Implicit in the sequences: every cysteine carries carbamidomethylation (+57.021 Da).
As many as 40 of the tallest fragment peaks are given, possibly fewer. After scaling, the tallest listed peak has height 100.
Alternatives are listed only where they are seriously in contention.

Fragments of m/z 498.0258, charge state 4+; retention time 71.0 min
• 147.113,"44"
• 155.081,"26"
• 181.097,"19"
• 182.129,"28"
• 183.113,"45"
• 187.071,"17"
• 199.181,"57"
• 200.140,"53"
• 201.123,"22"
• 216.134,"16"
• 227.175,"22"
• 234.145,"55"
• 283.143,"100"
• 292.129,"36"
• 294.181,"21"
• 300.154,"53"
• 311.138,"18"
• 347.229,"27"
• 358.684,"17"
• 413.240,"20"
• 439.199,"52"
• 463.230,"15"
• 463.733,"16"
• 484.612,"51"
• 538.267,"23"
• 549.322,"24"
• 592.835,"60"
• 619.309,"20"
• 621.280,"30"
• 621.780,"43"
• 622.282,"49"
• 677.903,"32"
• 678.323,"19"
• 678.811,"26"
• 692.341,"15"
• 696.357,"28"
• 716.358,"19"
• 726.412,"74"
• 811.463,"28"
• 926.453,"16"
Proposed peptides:
1. FYQVPGLSTGKHEVVLSK - almost certain, 99%
Modified residues: none | Chemical formula: C92H145N23O26 | Share of listed intensity explained: 54% | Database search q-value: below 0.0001 | Source protein: Phosphoribosylformylglycinamidine synthase (NEMVEDRAFT_v1g79992, A7RFF5) | Protein positions: 8-25 | Residues whose order the peaks leave open: F1-Y2, P5-G6, T9-K11, H12-V15
Ions assigned:
y1	147.113
int(PG)	155.081
int(LS-H2O)	183.113
int(LS)	201.123
y2-H2O	216.134
y2	234.145
a2	283.143
int(YQ)	292.129
b2	311.138
y3	347.229
b3	439.199
y14^3+	484.612
b4	538.267
y10^2+	549.322
y11^2+	592.835
b6	692.341
y14^2+	726.412
y7	811.463

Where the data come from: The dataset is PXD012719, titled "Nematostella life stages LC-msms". The sample is from Nematostella vectensis. Peptides were generated by digestion with trypsin. The instrument in this experiment was Q Exactive; ions were fragmented by HCD.